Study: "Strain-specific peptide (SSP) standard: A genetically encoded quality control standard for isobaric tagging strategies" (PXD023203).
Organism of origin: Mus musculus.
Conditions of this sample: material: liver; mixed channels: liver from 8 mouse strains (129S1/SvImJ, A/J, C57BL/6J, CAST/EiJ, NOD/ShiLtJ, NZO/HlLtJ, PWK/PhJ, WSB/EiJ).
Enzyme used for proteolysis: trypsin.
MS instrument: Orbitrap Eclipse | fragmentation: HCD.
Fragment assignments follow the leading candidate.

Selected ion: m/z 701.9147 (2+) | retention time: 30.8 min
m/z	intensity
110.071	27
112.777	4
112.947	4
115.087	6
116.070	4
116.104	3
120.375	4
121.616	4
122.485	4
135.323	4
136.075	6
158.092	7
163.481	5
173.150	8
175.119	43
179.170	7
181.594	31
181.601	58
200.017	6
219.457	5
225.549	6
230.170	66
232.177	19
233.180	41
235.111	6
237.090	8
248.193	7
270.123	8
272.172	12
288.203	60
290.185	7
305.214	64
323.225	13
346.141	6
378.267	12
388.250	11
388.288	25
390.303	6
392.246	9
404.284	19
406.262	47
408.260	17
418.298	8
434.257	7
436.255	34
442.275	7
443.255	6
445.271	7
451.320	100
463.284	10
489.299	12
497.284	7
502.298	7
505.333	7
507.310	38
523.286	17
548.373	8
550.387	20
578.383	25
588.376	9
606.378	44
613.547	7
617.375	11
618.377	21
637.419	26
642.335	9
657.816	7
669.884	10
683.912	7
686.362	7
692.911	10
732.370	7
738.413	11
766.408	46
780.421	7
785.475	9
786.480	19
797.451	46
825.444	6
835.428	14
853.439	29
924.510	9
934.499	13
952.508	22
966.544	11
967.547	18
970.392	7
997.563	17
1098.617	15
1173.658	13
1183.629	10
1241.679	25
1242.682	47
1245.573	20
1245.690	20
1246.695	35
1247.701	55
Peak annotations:
451.320	y1 +K(tmtpro)
550.387	y2 +V
637.419	y3 +S
797.451	y4 +C(cam)
997.563	y6 +TV
406.262	b1 +(tmtpro)-T
507.310	b2 +T
606.378	b3 +V
766.408	b4 +C(cam)
853.439	b5 +S
952.508	b6 +V
780.421	y4-NH3
489.299	b2-H2O
835.428	b5-H2O
934.499	b6-H2O
378.267	a1
578.383	a3
738.413	a4
825.444	a5
924.510	a6
692.911	parent-H2O(2+)
305.214	cleaved tag
Best hit: (tmtpro)-TTVC(cam)SVK(tmtpro)
Match probability: 99%
Alternatives: nothing close
Theoretical neutral mass: 1401.8147 Da
Mass error: +0.1 ppm
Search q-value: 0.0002
Protein match: Flavin-containing monooxygenase 5 (Fmo5, P97872)
Protein positions: 109-115
Taxon: Mus musculus
Order not fixed by the main ion series: none